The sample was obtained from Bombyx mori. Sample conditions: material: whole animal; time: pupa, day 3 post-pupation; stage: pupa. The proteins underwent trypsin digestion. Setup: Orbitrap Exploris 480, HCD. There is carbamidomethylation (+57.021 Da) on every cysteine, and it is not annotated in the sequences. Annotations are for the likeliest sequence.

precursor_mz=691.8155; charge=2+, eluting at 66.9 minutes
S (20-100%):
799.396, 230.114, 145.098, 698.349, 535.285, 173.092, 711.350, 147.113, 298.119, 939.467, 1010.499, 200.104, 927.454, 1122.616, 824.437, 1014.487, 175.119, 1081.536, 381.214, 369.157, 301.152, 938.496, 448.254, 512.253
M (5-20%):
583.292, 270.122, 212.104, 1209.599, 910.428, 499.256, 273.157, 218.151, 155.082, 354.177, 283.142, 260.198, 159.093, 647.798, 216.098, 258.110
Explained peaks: 175.119 (y1 +R), 448.254 (y4 +TAT), 535.285 (y5 +S), 698.349 (y6 +Y), 799.396 (y7 +T), 927.454 (y8 +Q), 1014.487 (y9 +S), 298.119 (b2 +[Gln->pyro-Glu]-QW), 369.157 (b3 +A), 910.428 (y8-NH3), 270.122 (a2), 159.093 (W immonium)
Likeliest peptide: [Gln->pyro-Glu]-QWASQTYSTATR - 90%
Modified residues: cyclisation to pyroglutamate on the N-terminus
Theoretical neutral mass: 1381.6262 Da
Matched intensity: 36%
Backbone bonds with an ion: 8 of 11
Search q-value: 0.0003
From protein: Collagen IV NC1 domain-containing protein (A0A8R2LTC3)
Residues: 1750-1761
Protein's organism: Bombyx mori
Observed mass: 1381.616 Da
Order taken from the database: Q1-W2, T9-T11